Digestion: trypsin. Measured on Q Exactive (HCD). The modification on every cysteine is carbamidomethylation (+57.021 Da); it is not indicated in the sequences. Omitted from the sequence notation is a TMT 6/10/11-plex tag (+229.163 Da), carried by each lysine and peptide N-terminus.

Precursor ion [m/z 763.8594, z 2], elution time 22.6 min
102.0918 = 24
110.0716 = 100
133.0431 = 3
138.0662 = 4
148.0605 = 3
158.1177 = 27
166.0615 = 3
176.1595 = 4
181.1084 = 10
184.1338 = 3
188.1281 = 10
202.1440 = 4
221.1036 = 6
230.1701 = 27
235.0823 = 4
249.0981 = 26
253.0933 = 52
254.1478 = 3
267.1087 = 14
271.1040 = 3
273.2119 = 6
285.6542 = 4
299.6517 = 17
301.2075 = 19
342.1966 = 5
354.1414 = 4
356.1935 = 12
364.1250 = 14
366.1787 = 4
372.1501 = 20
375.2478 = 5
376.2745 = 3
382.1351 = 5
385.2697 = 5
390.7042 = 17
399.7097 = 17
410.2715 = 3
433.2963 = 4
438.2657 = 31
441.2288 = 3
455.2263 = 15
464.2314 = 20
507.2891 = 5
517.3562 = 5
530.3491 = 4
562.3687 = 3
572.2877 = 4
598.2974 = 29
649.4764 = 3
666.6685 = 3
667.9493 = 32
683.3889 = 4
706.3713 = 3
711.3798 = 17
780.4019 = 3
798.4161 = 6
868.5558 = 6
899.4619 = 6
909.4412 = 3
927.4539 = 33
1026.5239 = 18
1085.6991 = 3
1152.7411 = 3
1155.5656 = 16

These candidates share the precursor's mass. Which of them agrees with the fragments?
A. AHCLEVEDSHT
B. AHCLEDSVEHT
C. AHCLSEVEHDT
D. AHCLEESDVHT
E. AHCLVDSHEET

Candidate C. Matched b and y ions: 4 for A, 4 for B, 11 for C, 5 for D and 4 for E.

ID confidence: 0.99
Fragment assignments:
ion	m/z
Imm-H	110.0716
Imm-C(cam)	133.0431
whole tag	230.1701
internal EH-H2O	249.0981
internal HD	253.0933
internal EH	267.1087
a1	273.2119
b1	301.2075
y3-H2O	354.1414
internal EHD-H2O	364.1250
internal VEH	366.1787
y3	372.1501
internal EHD	382.1351
b5-H2O++	390.7042
b5++	399.7097
a2	410.2715
b2	438.2657
b6-H2O++	455.2263
b6++	464.2314
b3	598.2974
a4	683.3889
b4	711.3798
b5-H2O	780.4019
b5	798.4161
a6	899.4619
b6-H2O	909.4412
b6	927.4539
b7	1026.5239
b8	1155.5656